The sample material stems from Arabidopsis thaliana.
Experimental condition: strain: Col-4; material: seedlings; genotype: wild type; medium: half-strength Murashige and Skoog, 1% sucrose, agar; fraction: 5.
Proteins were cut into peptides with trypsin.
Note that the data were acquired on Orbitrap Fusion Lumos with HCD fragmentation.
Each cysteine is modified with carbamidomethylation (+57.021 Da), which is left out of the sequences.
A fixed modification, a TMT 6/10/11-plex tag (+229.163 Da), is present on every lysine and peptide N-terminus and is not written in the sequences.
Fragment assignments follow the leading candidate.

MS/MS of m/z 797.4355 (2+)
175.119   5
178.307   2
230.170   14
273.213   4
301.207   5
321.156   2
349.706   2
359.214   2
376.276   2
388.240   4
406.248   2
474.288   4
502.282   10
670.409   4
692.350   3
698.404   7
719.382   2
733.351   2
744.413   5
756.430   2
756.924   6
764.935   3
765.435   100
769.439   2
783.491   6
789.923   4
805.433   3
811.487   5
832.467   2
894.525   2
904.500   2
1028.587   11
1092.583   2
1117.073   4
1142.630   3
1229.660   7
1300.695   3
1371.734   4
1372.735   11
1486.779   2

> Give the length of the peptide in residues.
Peptide length = 12 residues.

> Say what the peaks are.
175.119 y1 +R | 1092.583 y9 | 301.207 b1 +A | 388.240 b2 +S | 502.282 b3 +N | 698.404 b5 +PV | 811.487 b6 +I | 321.156 y2-NH3 | 719.382 y6-CH4SO | 832.467 y7-CH4SO | 1028.587 y9-CH4SO | 1142.630 y10-CH4SO | 1229.660 y11-CH4SO | 894.525 b7-CH4SO | 273.213 a1 | 474.288 a3 | 670.409 a5 | 783.491 a6 | 765.435 p-CH4SO^2 | 230.170 intact tag

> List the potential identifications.
ASNPVIM[Oxidation]VQAYR (99%)

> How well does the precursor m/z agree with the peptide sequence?
We calculate m/z 797.4347, so the error is +1.1 ppm.